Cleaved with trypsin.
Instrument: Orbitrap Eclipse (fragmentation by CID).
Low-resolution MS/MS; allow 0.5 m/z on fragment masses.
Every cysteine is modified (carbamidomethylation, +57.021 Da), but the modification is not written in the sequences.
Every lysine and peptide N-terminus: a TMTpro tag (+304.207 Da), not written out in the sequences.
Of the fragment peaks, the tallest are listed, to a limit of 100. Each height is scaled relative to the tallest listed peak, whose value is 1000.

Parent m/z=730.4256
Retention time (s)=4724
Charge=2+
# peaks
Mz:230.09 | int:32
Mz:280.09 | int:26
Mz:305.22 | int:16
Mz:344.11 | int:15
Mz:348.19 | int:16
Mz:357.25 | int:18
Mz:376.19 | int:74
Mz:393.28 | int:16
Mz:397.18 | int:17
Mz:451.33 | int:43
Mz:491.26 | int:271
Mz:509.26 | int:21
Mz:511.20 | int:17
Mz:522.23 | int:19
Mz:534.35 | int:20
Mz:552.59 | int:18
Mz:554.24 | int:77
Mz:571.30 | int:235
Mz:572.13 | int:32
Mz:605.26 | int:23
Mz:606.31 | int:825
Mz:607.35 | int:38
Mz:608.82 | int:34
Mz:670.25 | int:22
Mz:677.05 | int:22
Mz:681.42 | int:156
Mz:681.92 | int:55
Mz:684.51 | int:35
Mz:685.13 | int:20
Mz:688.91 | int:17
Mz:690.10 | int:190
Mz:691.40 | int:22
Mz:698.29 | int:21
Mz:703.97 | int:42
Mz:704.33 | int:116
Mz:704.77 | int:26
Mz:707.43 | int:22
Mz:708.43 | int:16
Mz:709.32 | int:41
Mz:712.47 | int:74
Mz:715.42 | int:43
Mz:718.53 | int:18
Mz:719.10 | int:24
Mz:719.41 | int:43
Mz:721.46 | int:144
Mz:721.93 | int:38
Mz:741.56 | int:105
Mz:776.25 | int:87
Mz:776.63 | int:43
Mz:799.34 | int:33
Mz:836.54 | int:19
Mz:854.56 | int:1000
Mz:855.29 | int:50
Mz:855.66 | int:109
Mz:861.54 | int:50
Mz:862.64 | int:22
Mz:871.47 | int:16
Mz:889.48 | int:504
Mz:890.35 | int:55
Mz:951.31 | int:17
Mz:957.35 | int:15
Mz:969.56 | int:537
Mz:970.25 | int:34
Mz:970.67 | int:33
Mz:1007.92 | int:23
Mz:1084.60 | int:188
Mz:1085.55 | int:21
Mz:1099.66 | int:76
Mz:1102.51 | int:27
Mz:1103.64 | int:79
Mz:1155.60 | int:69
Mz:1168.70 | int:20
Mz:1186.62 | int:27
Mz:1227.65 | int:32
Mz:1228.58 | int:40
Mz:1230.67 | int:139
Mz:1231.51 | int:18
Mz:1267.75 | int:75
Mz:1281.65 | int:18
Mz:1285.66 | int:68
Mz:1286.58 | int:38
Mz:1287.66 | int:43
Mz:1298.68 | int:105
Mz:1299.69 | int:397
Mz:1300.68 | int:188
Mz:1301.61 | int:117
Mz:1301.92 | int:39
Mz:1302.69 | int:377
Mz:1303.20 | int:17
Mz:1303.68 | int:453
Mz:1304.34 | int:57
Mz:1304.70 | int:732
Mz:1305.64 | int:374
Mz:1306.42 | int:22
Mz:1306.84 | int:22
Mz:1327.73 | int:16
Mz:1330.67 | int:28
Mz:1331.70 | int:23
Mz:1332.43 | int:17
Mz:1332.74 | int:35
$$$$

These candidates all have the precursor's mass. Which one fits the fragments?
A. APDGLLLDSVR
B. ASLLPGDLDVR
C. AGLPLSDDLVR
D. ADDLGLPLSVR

Answer: D
Matched b and y ions per candidate: 6 for A, 4 for B, 5 for C and 15 for D.

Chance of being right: 0.99
What each peak is:
y(8): 854.56
b(3): 606.31
y(9): 969.56
b(6): 889.48
b(2): 491.26
y(5): 571.30
y(10): 1084.60
prec-18(2+): 721.46
y(7): 741.56
b(5): 776.25
y(5)-17: 554.24
b(8): 1099.66
b(10)-18: 1267.75
b(1): 376.19
b(10): 1285.66
b(6)+i: 890.35
a(6): 861.54
b(4): 719.41
b(10)+i: 1286.58
b(3)+i: 607.35
y(6): 684.51
y(5)+i: 572.13
b(9): 1186.62
a(4): 691.40
y(10)+i: 1085.55
b(6)-18: 871.47